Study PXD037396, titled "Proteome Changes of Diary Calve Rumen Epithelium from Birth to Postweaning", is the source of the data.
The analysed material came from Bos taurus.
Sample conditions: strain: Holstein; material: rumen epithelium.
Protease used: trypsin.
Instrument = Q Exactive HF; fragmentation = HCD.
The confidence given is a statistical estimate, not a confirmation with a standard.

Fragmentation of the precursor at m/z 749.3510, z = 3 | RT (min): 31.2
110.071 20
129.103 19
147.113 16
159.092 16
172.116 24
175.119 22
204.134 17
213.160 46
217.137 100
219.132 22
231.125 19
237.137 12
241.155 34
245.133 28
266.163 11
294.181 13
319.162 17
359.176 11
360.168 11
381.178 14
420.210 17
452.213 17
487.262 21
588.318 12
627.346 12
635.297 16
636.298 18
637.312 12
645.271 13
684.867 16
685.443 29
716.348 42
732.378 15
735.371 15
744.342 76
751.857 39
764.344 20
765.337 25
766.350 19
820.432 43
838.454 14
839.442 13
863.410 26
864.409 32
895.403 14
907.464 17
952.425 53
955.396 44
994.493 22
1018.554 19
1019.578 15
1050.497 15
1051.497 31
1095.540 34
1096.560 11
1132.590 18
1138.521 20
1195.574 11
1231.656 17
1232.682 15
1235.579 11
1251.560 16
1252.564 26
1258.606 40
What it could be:
1. GRQDMGVPPGEAVGC(+57.02)FTPQSR - 99%
PTMs: carbamidomethylation on C15
Calculated monoisotopic mass: 2245.0368 Da
Intensity explained: 28%
Protein match: Plakophilin-3 (PKP3, Q08DQ0)
Protein positions: 551-571
Species: Bos taurus
Residues whose order the peaks leave open: G1-G6, P8-G10, E11-A12, P18-S20
Peak identities: y1 (175.119) | VPP internal (294.181) | PPGE internal (381.178) | PPGEA internal (452.213) | y4 (487.262) | y5 (588.318) | b6 (645.271) | a7 (716.348) | y6 (735.371) | b7 (744.342) | y14^2+ (751.857) | y7 (895.403) | y8 (952.425) | y9 (1051.497) | b12 (1195.574) | y11 (1251.560)